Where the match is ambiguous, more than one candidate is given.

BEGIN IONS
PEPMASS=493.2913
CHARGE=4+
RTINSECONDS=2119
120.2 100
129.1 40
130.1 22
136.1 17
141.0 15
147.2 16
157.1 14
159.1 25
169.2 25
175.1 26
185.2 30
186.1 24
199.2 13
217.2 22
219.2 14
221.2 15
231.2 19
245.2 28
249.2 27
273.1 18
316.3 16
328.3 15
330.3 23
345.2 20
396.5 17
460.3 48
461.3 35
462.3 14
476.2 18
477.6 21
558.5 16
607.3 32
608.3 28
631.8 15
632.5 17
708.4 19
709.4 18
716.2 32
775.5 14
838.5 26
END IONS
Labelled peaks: 147.2 y1; 159.1 y3^2; 558.5 y11^2; 631.8 y12^2; 716.2 y14^2; 185.2 b2; 708.4 b8; 129.1 y1-18; 838.5 b9-17; 157.1 a2; 120.2 imm F
Top hit: IAAANVPAFVSGKALKDAVK [good, 90%]
Modified residues: none | Molecular formula: C90H152N24O25 | Calculated mass: 1969.1360 Da | Explained intensity: 35% | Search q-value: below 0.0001 | From protein: DNA-binding protein HU-alpha (hupA, P0ACF2) | Protein positions: 71-90 | Neutral mass: 1969.136 Da

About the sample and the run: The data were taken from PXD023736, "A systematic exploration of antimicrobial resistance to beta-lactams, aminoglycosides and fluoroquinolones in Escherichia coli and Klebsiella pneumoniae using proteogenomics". Source species: Escherichia coli. The sample: material: cell pellet; medium: Mueller-Hinton II broth; time: overnight culture. enzyme=trypsin. Mass spectrometer Orbitrap Fusion Lumos, fragmentation HCD. MS2 resolution: low (0.5 m/z tolerance).